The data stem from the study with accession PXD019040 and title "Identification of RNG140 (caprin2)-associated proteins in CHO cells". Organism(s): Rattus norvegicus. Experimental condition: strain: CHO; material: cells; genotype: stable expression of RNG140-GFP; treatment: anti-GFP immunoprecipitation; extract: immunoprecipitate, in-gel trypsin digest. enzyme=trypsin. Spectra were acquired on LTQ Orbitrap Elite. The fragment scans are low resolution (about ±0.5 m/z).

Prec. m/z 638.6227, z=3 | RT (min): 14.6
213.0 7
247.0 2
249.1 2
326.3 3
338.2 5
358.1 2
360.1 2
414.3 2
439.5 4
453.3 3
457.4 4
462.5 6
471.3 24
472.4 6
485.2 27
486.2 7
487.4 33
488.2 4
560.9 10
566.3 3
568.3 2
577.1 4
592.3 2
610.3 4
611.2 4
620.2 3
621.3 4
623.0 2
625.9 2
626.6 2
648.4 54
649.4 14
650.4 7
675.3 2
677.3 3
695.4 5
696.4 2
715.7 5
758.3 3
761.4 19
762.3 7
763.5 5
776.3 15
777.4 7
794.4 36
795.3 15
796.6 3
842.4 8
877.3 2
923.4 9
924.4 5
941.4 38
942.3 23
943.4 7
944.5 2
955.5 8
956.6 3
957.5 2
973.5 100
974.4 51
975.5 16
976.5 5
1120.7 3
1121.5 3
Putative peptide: EHPW[Oxidation]EVM[Oxidation]PDLYFYR [tentative, 50%]; else EHP[Oxidation]WEVM[Oxidation]PDLYFYR [speculative, 15%]
Localization is not certain.
Interpreted peaks for the first candidate: 973.5 [y7]; 648.4 [y4]; 974.4 [y7 isotope]; 941.4 [b7]; 794.4 [b6]; 487.4 [y7^2]; 485.2 [y3]; 471.3 [b7^2]; 942.3 [b7 isotope]; 761.4 [y5]; 776.3 [b6-H2O or y11^2]; 795.3 [b6 isotope]; 649.4 [y4 isotope]; 560.9 [y8^2]; 923.4 [b7-H2O]; 955.5 [y7-H2O]; 762.3 [y5 isotope]; 486.2 [y3 isotope]; 695.4 [b5]; 338.2 [y2]; 924.4 [b7-H2O isotope]; 610.3 [y9^2]; 956.6 [y7-H2O isotope]; 677.3 [b5-H2O]; 566.3 [b4]; 696.4 [b5 isotope]; 249.1 [b2-H2O]